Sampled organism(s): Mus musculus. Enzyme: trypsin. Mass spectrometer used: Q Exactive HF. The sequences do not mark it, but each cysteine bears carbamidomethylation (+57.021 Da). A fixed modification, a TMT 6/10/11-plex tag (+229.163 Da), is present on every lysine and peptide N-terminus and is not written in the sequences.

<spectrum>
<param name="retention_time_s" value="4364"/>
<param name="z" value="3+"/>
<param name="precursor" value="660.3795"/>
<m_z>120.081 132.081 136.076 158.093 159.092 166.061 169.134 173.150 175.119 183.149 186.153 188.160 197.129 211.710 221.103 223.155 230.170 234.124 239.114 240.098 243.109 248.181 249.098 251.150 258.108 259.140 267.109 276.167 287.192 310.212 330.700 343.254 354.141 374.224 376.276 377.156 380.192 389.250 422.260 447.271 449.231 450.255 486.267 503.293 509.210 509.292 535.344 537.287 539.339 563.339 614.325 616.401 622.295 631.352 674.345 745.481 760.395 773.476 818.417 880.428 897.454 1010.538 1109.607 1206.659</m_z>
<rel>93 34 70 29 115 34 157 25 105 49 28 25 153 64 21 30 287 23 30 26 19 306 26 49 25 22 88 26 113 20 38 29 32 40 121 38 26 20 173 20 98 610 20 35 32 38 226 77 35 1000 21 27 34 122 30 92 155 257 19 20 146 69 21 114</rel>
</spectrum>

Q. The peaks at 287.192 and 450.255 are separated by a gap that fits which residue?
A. gap=163.063; residue=tyrosine (Y); residue mass=163.063

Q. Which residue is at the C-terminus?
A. Arginine, i.e. R.

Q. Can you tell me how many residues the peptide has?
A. The peptide is 15 residues long.

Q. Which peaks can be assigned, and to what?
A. 136.08: Y immonium; 158.09: y1-NH3; 169.13: internal-PV-CO; 175.12: y1; 197.13: internal-PV; 223.16: internal-IH-CO; 230.17: whole tag; 239.11: internal-HE-CO; 240.10: internal-EQ-H2O; 243.11: internal-QN; 249.10: internal-HE-H2O; 251.15: internal-IH; 258.11: internal-EQ; 259.14: y2-NH3; 267.11: internal-HE; 276.17: y2; 287.19: b1; 310.21: internal-IPV; 380.19: internal-IHE; 389.25: y3; 422.26: a2; 447.27: internal-PVIH; 449.23: y7^2; 450.26: b2; 486.27: y4-NH3; 503.29: y4; 509.21: internal-HEQN; 535.34: a3; 563.34: b3; 614.33: y5-NH3; 631.35: y5; 745.48: a5; 760.40: y6; 773.48: b5; 880.43: y7-NH3; 897.45: y7; 1010.54: y8; 1109.61: y9; 1206.66: y10

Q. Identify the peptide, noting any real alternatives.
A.
1. GYIPIPVIHEQNITR, high